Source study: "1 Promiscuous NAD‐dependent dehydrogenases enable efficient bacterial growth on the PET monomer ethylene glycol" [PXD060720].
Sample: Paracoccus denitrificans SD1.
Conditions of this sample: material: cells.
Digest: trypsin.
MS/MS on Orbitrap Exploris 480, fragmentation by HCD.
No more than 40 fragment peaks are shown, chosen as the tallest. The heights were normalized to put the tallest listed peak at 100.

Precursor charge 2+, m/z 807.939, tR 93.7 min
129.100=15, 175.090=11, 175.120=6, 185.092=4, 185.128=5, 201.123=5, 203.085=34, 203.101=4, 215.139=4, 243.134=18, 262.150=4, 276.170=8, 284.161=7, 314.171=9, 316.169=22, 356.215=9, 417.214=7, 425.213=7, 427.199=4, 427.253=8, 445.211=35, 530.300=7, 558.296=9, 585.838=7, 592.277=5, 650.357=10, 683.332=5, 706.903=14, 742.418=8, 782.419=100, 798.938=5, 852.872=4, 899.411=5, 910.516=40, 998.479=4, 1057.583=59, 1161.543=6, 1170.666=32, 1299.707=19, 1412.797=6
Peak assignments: 175.120 [y1 +R] | 262.150 [y2 +S] | 425.213 [y3 +Y] | 782.419 [y6 +PFI] | 910.516 [y7 +K] | 1057.583 [y8 +F] | 1170.666 [y9 +L] | 585.838 [y9²⁺] | 1299.707 [y10 +E] | 650.357 [y10²⁺] | 1412.797 [y11 +L] | 706.903 [y11²⁺] | 742.418 [y12²⁺ +A] | 203.085 [b2 +MA] | 316.169 [b3 +L] | 445.211 [b4 +E] | 558.296 [b5 +L] | 427.199 [b4-H2O] | 175.090 [a2] | 417.214 [a4] | 530.300 [a5] | 798.938 [precursor-H2O²⁺] | 185.128 [internal-AL] | 215.139 [internal-LE-CO] | 243.134 [internal-LE] | 276.170 [internal-FK] | 314.171 [internal-ALE] | 356.215 [internal-LEL] | 427.253 [internal-ALEL]
Call: MALELFKPFIYSR
Match confidence: 99%
Could also be: none in contention
Monoisotopic mass: 1613.8640 Da
Cleavages seen: 10 of 12
Protein's organism: Paracoccus denitrificans